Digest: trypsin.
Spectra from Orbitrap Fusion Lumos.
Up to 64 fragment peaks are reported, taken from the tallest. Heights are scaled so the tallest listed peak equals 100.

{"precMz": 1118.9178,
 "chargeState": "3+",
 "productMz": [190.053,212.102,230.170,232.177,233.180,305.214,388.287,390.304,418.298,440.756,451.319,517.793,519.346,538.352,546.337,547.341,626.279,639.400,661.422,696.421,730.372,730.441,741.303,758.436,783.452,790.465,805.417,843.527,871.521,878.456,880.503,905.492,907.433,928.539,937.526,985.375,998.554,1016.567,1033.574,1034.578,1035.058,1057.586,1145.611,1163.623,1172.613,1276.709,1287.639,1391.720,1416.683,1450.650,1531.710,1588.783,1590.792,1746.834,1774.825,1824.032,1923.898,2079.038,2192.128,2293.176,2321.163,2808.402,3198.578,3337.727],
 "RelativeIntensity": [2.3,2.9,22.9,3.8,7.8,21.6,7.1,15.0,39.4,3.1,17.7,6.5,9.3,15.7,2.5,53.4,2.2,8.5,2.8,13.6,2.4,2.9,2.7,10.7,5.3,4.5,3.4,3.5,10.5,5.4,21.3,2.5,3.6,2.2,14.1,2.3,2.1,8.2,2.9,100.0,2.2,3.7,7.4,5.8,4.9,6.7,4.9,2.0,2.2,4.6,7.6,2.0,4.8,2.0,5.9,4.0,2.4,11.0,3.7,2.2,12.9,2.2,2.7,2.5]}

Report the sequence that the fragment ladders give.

For precursor m/z 1118.9178 and charge 3+: neutral mass 3353.732 Da.

From the C-terminus, the y series, with water plus one proton (19.018) as its origin:
y1 451.319: +432.301 = K(+304.21)
y2 538.352: +87.033 = S
y3 639.400: +101.048 = T
y4 696.421: +57.021 = G
y5 783.452: +87.031 = S
y6 880.503: +97.051 = P
y7 937.526: +57.023 = G
y8 1034.578: +97.052 = P
y9 1163.623: +129.045 = E
y10 1276.709: +113.086 = L/I
y12 1824.032: +547.323 = possibly D + K(+304.21)
y ion 2808.402: +984.370 = unidentified residues
Remainder from the last y ion to MH+: 546.34 = possibly E + L/I, after taking off the terminal +304.21

The b series is read from the N-terminus and starts from a proton (1.007):
b1 418.298: +417.291 = L/I with the terminal +304.21
b2 547.341: +129.043 = E
b4 758.436: +211.095 = possibly N + P
b5 871.521: +113.085 = L/I
b6 928.539: +57.018 = G
b7 1057.586: +129.047 = E
b8 1172.613: +115.027 = D
b9 1287.639: +115.026 = D
b10 1416.683: +129.044 = E
b11 1531.710: +115.027 = D
b13 2079.038: +547.328 = possibly D + K(+304.21)
b14 2192.128: +113.090 = L/I
b15 2321.163: +129.035 = E

What the steps support is (tmtpro)-LE[gap 211.095]LGEDDED[gap 547.328]LEPGPSGTSK(tmtpro); they leave the rest open. Read L as L or I.

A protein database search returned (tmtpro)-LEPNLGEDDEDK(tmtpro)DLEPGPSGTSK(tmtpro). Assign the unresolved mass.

- PN: calculated 211.096, observed 211.095
- K(tmtpro)D: calculated 547.329, observed 547.328
Calculated mass 3353.730 Da; observed 3353.732 Da.

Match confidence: 99%
Marked peaks: 1034.58 y8; 547.34 b2; 418.30 b1; 305.21 whole tag; 880.50 y6; 451.32 y1; 538.35 y2; 390.30 a1; 937.53 y7; 696.42 y4; 2321.16 b15; 2079.04 b13; 758.44 b4; 871.52 b5; 519.35 a2; 639.40 y3; 1016.57 y8-H2O; 1531.71 b11; 1145.61 y9-H2O; 1276.71 y10; 517.79 y8^2+; 1163.62 y9; 783.45 y5; 1287.64 b9; 1172.61 b8; 790.47 int(K(tmtpro)DLE); 1824.03 y12; 2192.13 b14; 1057.59 b7; 843.53 a5; 440.76 y6^2+; 212.10 int(PN); 730.44 a4; 661.42 int(K(tmtpro)DL); 626.28 int(PNLGED); 2808.40 y21; 2293.18 a15; 1416.68 b10; 928.54 b6